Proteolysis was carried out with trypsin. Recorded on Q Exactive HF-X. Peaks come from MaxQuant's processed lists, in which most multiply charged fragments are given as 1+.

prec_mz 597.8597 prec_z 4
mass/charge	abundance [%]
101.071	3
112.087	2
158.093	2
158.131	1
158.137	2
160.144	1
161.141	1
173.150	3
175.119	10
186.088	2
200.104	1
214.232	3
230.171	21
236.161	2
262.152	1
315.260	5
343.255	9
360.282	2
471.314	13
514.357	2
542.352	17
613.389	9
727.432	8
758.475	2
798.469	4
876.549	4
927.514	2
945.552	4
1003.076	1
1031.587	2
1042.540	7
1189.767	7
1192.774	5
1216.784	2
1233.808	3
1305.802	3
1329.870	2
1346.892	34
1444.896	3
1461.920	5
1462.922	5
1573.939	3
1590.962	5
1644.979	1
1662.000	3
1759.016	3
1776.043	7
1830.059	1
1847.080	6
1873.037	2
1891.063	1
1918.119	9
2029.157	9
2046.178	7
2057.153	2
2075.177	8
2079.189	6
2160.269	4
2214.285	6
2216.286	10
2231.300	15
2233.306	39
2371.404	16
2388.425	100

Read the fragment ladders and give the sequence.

Precursor at m/z 597.8597 and 4+, hence neutral mass 2387.410 Da.

y-ion series, C-terminus onward, starting at 19.018 (water plus a proton):
y1 175.119: +156.101 = R
y2 262.152: +87.033 = S
y(n) 876.549: +614.397 = unidentified residues
y(n) 1233.808: +357.259 = K(+229.16)
y(n) 1346.892: +113.084 = L/I
y(n) 1461.920: +115.028 = D
y(n) 1590.962: +129.042 = E
y(n) 1662.000: +71.038 = A
y(n) 1776.043: +114.043 = N
y(n) 1847.080: +71.037 = A
y(n) 1918.119: +71.039 = A
y(n) 2046.178: +128.059 = Q
Subtracting the last y ion from MH+: 342.24 = L/I with the terminal +229.16

The b series is read from the N-terminus and starts from a proton (1.007):
b1 343.255: +342.248 = L/I with the terminal +229.16
b2 471.314: +128.059 = Q
b3 542.352: +71.038 = A
b4 613.389: +71.037 = A
b5 727.432: +114.043 = N
b6 798.469: +71.037 = A
b7 927.514: +129.045 = E
b8 1042.540: +115.026 = D

Result: [TMT6plex]-LQAANAEDLK[TMT6plex][gap 614.397]SR, incomplete where a mass is shown. Each L may be isoleucine.

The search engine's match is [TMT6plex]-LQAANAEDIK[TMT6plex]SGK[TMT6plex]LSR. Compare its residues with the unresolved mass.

614.397 Da is SGK[TMT6plex]L, whose residues add up to 614.395.
Calculated mass 2387.410 Da; observed 2387.410 Da.

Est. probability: 0.99
Matched peaks:
y1+ 175.119
y2+ 262.152
y6+ 876.549
y7+ 1233.808
y8+ 1346.892
y9+ 1461.920
y10+ 1590.962
y11+ 1662.000
y12+ 1776.043
y13+ 1847.080
y14+ 1918.119
y15+ 2046.178
b1+ 343.255
b2+ 471.314
b3+ 542.352
b4+ 613.389
b5+ 727.432
b6+ 798.469
b7+ 927.514
b8+ 1042.540
y1-NH3+ 158.093
y7-NH3+ 1216.784
y8-NH3+ 1329.870
y9-NH3+ 1444.896
y10-NH3+ 1573.939
y11-NH3+ 1644.979
y12-NH3+ 1759.016
y13-NH3+ 1830.059
y15-NH3+ 2029.157
a1+ 315.260
a3+ 514.357
p+ 2388.425
int(AN) 186.088
int(QA) 200.104
Imm-Q 101.071
Imm-R-NH3 112.087
cleaved tag 230.171
y9+ isotope 1462.922